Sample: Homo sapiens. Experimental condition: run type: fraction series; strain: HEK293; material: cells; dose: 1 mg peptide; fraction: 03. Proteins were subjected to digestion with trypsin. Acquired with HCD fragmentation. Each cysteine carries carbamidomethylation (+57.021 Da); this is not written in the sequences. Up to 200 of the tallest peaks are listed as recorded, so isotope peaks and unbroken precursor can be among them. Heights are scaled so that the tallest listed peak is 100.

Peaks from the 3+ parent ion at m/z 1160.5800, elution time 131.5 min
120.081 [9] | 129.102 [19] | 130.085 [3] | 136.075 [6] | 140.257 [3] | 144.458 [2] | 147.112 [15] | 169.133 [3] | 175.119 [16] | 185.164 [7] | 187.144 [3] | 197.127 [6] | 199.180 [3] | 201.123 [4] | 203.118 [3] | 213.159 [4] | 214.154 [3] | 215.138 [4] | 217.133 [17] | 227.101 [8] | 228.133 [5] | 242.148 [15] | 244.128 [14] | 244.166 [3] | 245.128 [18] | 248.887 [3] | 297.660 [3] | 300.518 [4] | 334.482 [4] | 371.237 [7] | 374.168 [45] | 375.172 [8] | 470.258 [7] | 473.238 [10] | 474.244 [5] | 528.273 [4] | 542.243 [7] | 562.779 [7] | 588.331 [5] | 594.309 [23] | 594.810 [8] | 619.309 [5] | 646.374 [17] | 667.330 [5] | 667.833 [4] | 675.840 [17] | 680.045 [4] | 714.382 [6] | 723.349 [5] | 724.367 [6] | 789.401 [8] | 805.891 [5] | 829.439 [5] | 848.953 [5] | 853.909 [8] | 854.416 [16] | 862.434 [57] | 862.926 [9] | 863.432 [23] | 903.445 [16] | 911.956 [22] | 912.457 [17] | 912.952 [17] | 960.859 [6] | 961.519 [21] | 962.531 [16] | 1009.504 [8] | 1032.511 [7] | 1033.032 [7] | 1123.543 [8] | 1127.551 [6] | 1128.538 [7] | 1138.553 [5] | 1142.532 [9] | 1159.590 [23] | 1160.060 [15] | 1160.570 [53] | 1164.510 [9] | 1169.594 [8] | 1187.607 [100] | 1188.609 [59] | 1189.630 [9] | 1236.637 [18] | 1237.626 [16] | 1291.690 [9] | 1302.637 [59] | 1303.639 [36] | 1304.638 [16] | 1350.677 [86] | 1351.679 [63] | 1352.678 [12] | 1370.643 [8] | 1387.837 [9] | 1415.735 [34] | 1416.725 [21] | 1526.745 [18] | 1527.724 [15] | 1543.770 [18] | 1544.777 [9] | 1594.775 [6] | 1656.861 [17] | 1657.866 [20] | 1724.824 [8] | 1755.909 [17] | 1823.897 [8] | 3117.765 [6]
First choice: LTRPGSSYFNLNPFEVLQIDPEVTDEEIKK selected as M+1 - 85%; else LTRPGSSYFNLNPFEVLQ(+0.98)IDPEVTDEEIKK - 5%
Mods: none
Formula: C157H244N38O51
Intensity explained: 74%
Protein: DnaJ homolog subfamily C member 8 (DNAJC8, O75937)
Protein positions: 46-75
Neutral mass: 3478.718 Da (M+1 peak)
Stretches of unproven order: L1-T2, P4-Y8, P21-E22, V23-D25, E26-K29
Fragment annotation (best match): y1 = 147.112 | y5 = 646.374 | y8 = 961.519 | y10 = 1187.607 | y10++ = 594.309 | y11 = 1302.637 | y12 = 1415.735 | y13 = 1543.770 | y14 = 1656.861 | y15 = 1755.909 | b2 = 215.138 | b3 = 371.237 | b8 = 862.434 | b9 = 1009.504 | b10 = 1123.543 | b11 = 1236.637 | b12 = 1350.677 | b12++ = 675.840 | b13++ = 724.367 | b14 = 1594.775 | b16++ = 911.956 | y1-H2O = 129.102 | y1-NH3 = 130.085 | y10-H2O = 1169.594 | y13-NH3 = 1526.745 | b2-H2O = 197.127 | b12-NH3++ = 667.330 | b15-NH3++ = 853.909 | b16-NH3++ = 903.445 | a2 = 187.144 | int VL-CO = 185.164 | int VT = 201.123 | int VL = 213.159 | int LQ-CO = 214.154 | int PF-CO = 217.133 | int PE = 227.101 | int NL = 228.133 | int LQ = 242.148 | int PF = 245.128 | int PFE = 374.168 | int EVLQ = 470.258 | int PFEV = 473.238 | int PEVTD = 542.243 | int PFEVLQ = 714.382 | Imm-F = 120.081 | Imm-Y = 136.075 | int PFE isotope = 375.172 | int PFEV isotope = 474.244 | y10++ isotope = 594.810 | b12-NH3++ isotope = 667.833 | b15-NH3++ isotope = 854.416 | b8 isotope = 863.432 | b16++ isotope = 912.457 | b16++ 2nd isotope = 912.952 | y10 isotope = 1188.609 | y11 isotope = 1303.639 | y11 2nd isotope = 1304.638 | b12 isotope = 1351.679 | b12 2nd isotope = 1352.678 | y13 isotope = 1544.777 | y14 isotope = 1657.866